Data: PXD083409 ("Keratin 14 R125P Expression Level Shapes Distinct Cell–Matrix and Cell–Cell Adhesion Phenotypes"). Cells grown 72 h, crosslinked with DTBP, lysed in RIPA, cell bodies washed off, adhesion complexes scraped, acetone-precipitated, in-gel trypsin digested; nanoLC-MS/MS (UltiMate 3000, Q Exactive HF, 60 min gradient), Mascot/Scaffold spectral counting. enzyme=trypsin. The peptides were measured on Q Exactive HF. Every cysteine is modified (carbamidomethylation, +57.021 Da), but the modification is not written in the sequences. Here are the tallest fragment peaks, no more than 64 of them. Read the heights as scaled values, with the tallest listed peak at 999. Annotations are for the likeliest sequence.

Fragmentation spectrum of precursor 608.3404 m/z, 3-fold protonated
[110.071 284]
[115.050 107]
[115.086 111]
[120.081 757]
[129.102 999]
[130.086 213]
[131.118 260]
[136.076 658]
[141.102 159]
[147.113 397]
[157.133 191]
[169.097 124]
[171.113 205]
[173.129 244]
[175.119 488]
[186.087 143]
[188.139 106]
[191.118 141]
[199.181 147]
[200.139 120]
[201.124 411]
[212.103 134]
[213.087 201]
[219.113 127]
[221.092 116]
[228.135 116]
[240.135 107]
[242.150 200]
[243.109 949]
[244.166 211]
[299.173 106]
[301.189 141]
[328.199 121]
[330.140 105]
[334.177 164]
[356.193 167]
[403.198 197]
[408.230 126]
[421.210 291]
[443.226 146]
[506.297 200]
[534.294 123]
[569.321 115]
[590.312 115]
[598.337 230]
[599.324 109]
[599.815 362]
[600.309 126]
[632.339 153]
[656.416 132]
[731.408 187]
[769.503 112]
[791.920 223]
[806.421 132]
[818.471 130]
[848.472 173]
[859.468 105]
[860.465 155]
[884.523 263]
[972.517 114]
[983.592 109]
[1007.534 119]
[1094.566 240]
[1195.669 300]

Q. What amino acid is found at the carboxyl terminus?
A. That is lysine (K).

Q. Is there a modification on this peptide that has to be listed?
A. None to report.

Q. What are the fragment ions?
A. 147.113 = y1 | 244.166 = y2 | 301.189 = y3 | 656.416 = y6 | 769.503 = y7 | 884.523 = y8 | 983.592 = y9 | 1195.669 = y11 | 598.337 = y11^2 | 169.097 = b2 | 129.102 = y1-H2O | 130.086 = y1-NH3 | 141.102 = a2

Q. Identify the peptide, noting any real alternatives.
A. APKISMPDVDLNLKGPK
ID confidence: 99%

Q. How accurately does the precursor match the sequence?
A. Calc. m/z 608.3414, error -1.6 ppm.

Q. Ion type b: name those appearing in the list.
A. b2.

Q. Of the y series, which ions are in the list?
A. y1, y2, y3, y6, y7, y8, y9 and y11.

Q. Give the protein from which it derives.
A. Neuroblast differentiation-associated protein AHNAK (AHNAK, Q09666), residues 1320 to 1336.